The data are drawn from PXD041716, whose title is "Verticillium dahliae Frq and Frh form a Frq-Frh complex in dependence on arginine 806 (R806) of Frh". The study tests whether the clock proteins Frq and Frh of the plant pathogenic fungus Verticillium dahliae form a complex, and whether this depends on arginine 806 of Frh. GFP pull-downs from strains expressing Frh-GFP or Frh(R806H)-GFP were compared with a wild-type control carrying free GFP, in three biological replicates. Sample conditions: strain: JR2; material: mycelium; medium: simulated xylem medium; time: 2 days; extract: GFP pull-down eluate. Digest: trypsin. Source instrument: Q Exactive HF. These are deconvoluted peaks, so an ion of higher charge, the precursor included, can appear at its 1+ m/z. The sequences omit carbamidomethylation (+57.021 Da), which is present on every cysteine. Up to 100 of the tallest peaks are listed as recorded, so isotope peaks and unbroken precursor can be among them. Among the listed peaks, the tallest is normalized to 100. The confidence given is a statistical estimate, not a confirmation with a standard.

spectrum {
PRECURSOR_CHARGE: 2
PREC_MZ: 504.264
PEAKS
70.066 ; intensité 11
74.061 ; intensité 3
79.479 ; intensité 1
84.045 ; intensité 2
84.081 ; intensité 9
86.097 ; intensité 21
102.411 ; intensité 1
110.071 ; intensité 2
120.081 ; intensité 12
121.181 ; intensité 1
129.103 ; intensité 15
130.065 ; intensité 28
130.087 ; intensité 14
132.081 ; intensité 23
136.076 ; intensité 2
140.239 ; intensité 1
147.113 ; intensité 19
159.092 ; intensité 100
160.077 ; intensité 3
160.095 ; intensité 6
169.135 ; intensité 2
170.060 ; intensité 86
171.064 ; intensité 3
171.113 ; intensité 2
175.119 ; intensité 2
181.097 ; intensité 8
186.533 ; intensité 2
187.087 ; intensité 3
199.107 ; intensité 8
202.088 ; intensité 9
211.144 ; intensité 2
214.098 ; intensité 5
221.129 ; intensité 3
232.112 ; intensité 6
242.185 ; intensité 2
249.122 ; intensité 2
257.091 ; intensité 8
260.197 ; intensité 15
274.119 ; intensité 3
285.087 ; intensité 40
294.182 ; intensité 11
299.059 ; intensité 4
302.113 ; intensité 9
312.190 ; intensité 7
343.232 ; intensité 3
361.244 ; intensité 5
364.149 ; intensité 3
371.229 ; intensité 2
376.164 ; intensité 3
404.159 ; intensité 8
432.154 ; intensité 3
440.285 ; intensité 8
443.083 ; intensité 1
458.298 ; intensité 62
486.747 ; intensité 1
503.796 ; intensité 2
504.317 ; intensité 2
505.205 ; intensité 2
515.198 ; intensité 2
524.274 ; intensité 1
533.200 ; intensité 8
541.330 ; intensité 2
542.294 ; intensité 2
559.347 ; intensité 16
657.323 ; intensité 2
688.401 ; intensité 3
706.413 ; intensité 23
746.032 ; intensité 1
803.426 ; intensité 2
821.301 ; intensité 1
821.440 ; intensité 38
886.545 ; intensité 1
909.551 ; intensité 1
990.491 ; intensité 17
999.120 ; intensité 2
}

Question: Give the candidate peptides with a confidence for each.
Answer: WDFTPTLK
Confidence in the match: 0.99

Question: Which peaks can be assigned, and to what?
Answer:
147.11 y1
260.20 y2
361.24 y3
458.30 y4
559.35 y5
706.41 y6
821.44 y7
302.11 b2
129.10 y1-18
130.09 y1-17
242.19 y2-18
343.23 y3-18
440.29 y4-18
541.33 y5-18
688.40 y6-18
803.43 y7-18
274.12 a2
171.11 int TP-28
181.10 int TP-18
199.11 int TP
221.13 int FT-28
249.12 int FT
294.18 int PTL-18
312.19 int PTL
364.15 int DFT
70.07 Imm-P
74.06 Imm-T
84.08 Imm-K-17
86.10 Imm-L/I
120.08 Imm-F
159.09 Imm-W
160.10 Imm-W M+1

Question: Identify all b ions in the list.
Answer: b2.